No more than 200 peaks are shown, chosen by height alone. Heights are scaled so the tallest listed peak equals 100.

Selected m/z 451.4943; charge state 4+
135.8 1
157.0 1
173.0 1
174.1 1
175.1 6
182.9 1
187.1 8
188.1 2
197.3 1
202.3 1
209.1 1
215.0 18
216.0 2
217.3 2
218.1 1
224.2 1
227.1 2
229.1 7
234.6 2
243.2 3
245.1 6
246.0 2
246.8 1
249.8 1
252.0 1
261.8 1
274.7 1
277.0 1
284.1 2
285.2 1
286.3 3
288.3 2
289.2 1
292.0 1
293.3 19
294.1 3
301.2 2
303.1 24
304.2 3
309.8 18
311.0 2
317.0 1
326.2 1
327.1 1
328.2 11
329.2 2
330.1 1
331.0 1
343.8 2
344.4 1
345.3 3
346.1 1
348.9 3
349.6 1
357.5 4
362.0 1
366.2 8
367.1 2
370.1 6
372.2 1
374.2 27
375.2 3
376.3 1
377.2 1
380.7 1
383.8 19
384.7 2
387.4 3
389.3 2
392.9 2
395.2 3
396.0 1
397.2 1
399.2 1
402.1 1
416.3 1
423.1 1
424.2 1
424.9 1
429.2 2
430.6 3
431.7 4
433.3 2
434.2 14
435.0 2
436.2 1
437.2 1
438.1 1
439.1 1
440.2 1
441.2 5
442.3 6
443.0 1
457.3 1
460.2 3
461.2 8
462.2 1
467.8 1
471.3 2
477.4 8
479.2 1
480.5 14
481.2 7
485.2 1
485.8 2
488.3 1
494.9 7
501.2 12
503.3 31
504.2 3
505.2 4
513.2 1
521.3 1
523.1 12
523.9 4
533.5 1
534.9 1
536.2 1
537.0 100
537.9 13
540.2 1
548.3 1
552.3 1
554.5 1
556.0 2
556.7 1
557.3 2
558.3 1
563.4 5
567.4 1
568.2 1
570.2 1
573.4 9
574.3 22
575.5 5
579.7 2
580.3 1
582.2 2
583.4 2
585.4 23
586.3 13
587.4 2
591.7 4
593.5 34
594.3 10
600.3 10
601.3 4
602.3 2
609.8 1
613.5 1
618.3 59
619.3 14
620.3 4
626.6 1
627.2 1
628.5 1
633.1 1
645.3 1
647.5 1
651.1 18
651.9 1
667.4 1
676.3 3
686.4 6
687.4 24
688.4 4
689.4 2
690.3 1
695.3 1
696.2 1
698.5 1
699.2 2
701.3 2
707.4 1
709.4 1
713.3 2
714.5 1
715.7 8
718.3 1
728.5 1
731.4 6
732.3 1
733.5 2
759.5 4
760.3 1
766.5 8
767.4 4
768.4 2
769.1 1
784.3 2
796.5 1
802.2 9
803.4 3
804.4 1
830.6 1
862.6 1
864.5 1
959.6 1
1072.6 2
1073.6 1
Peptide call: LVHHLFDPLIDEAQR
Confidence: very high
Mods: none | Elemental formula: C82H127N23O23 | Precursor error: +0.3 ppm | Share of listed intensity explained: 44% | Backbone bonds with an ion: 8 of 14 | From protein: Ribonuclease 3 (rnc, U1GER9) | Order taken from the database: L1-D7
Ion assignments:
y1+	175.1
y2+	303.1
y3+	374.2
y4+	503.3
y5+	618.3
y5++	309.8
y6+	731.4
b7++	431.7
b8++	480.5
b9++	537.0
b10++	593.5
b11++	651.1
b12++	715.7
b12+++	477.4
b13+++	501.2
y6-H2O+	713.3
b5+ or y5-H2O+	600.3
y3+ isotope	375.2
y4+ isotope	504.2
y5+ isotope	619.3
y6-H2O+ isotope	714.5
y6+ isotope	732.3

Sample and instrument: Taxonomy: Cutibacterium granulosum DSM 20700. The protease here was trypsin. The spectra come from Orbitrap Fusion Lumos, and fragmentation was by CID. Fragment masses are of low resolution, good to about 0.5 m/z.